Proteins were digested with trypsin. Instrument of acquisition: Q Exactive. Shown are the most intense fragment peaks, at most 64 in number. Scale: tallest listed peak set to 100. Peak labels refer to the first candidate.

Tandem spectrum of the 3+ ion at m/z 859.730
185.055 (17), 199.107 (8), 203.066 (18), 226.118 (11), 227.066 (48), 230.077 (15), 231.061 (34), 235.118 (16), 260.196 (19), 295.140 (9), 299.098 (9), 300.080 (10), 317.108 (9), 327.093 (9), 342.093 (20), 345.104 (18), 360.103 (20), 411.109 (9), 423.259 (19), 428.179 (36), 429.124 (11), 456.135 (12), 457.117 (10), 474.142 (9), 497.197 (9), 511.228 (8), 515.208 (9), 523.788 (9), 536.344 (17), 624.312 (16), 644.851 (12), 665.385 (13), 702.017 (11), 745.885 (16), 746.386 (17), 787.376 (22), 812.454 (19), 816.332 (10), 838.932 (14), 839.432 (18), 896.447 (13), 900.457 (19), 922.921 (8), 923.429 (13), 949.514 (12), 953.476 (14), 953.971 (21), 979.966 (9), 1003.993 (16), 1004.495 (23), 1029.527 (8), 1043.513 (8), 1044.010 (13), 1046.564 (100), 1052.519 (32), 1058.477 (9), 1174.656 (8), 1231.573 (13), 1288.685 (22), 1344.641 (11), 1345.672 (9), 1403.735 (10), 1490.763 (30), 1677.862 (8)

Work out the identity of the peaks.
260.196 (y2) | 423.259 (y3) | 536.344 (y4) | 665.385 (y5) | 812.454 (y6) | 949.514 (y7) | 1046.564 (y8) | 523.788 (y8^2+) | 1174.656 (y9) | 644.851 (y10^2+) | 1403.735 (y11) | 1490.763 (y12) | 745.885 (y12^2+) | 838.932 (y14^2+) | 896.447 (y15^2+) | 953.476 (y16^2+) | 1003.993 (y17^2+) | 1052.519 (y18^2+) | 360.103 (b3) | 474.142 (b4) | 1029.527 (y8-NH3) | 1043.513 (y18-H2O^2+) | 1044.010 (y18-NH3^2+) | 227.066 (b2-H2O) | 342.093 (b3-H2O) | 456.135 (b4-H2O) | 457.117 (b4-NH3) | 185.055 (internal DS-H2O) | 199.107 (internal PT) | 203.066 (internal DS) | 230.077 (internal DN) | 231.061 (internal DD) | 235.118 (internal PH) | 299.098 (internal NDS-H2O) | 317.108 (internal NDS) | 345.104 (internal DDN) | 428.179 (internal DNPT) | 511.228 (internal PHFE) | 515.208 (internal PTNDS) | 624.312 (internal PHFEL) | 787.376 (internal PHFELY) | 746.386 (y12^2+ isotope) | 839.432 (y14^2+ isotope) | 953.971 (y16^2+ isotope) | 1004.495 (y17^2+ isotope)

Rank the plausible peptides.
1. [Acetyl]-SDDNPTNDSVSDNKPHFELYIK - very high, 99%